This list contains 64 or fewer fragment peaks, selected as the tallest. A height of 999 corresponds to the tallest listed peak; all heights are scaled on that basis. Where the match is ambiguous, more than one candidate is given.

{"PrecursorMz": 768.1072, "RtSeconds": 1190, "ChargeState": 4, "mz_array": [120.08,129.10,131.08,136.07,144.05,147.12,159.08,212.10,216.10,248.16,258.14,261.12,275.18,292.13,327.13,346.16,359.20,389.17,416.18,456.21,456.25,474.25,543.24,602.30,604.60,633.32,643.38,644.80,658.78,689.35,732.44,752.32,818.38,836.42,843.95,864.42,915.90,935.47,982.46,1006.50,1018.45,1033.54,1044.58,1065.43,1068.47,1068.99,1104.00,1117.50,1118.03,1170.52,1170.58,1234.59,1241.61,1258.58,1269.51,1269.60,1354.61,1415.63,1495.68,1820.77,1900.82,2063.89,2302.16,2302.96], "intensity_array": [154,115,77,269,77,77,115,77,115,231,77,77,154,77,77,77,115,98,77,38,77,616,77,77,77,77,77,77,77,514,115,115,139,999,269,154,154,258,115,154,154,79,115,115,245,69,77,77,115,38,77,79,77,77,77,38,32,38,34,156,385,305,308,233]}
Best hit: TGADAEGHGSEEKPYQTAAYAVFSQPETK (prob. 90%)
PTMs: none | Calculated monoisotopic mass: 3068.3999 Da | Mass error: -0.1 ppm | Bond coverage: 13 of 28 | Order not fixed by the main ion series: T1-G2, A3-A5, E6-G7, H8-K13, Y15-A19, P26-E27, T28-K29
Peaks accounted for:
120.08	Imm-F
129.10	y1-18
131.08	a2
136.07	Imm-Y
159.08	b2
216.10	int SQ
248.16	y2
258.14	int EK
327.13	b4-18
359.20	y3-18
416.18	b5
456.21	b14^3
456.25	y4-18
474.25	y4
602.30	y5
689.35	y6
836.42	y7
935.47	y8
1117.50	b22^2
1234.59	y22^2
1269.51	b13
1354.61	y25-17^2
1900.82	b19
2063.89	b20

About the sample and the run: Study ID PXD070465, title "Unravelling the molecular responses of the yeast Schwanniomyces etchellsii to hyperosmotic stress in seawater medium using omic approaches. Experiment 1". Proteolysis: trypsin. Note that the instrument was TripleTOF 6600+.